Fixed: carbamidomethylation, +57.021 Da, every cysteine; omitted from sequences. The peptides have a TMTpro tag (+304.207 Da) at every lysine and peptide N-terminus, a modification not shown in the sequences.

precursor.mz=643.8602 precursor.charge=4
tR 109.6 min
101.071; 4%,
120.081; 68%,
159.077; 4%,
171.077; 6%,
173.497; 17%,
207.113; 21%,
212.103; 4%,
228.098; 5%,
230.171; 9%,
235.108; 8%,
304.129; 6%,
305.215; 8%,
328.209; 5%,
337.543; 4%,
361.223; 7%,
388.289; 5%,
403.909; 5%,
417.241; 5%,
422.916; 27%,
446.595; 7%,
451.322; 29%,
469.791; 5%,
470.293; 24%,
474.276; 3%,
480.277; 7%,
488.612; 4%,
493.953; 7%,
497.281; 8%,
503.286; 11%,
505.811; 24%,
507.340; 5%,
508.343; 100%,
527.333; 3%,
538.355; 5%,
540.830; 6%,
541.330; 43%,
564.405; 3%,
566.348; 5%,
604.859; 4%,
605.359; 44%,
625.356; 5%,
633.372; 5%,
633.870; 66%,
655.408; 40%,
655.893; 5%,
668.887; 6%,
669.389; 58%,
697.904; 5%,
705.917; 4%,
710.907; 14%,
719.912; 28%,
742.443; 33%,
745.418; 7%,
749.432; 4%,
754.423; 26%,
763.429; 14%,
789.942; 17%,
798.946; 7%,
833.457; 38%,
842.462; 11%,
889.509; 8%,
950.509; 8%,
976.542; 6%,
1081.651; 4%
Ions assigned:
y1 +K: 451.322
y2 +G: 508.343
y3 +F: 655.408
y3^2+: 328.209
y4 +S: 742.443
y5 +F: 889.509
y6 +S: 976.542
b3^2+ +KSD: 470.293
b4^2+ +A: 505.811
b5 +A: 1081.651
b5^2+: 541.330
b6^2+ +Q: 605.359
b7^2+ +G: 633.870
b8^2+ +A: 669.389
b9^2+ +T: 719.912
b10^2+ +S: 763.429
b11^2+ +A: 798.946
b12^2+ +S: 842.462
b7-NH3^2+: 625.356
b9-H2O^2+: 710.907
b10-H2O^2+: 754.423
b11-H2O^2+: 789.942
b12-H2O^2+: 833.457
b14-H2O^2+: 950.509
internal SA: 159.077
internal SF-CO: 207.113
internal SF: 235.108
imm Q: 101.071
imm F: 120.081
cleaved tag: 305.215
Interpretation: KSDAAQGATSASFSFGK
Estimated confidence: secure
Mods: only the fixed ones | Calculated mass: 2571.4115 Da | Cleavages seen: 14 of 16 | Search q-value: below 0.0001 | Taxon: Mus musculus | Observed mass: 2571.412 Da | Residues the ladder does not order: K1-D3

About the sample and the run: Species of origin: Mus musculus. Peptides were produced with trypsin as the protease. Fragment spectra were generated by HCD and measured on Orbitrap Fusion.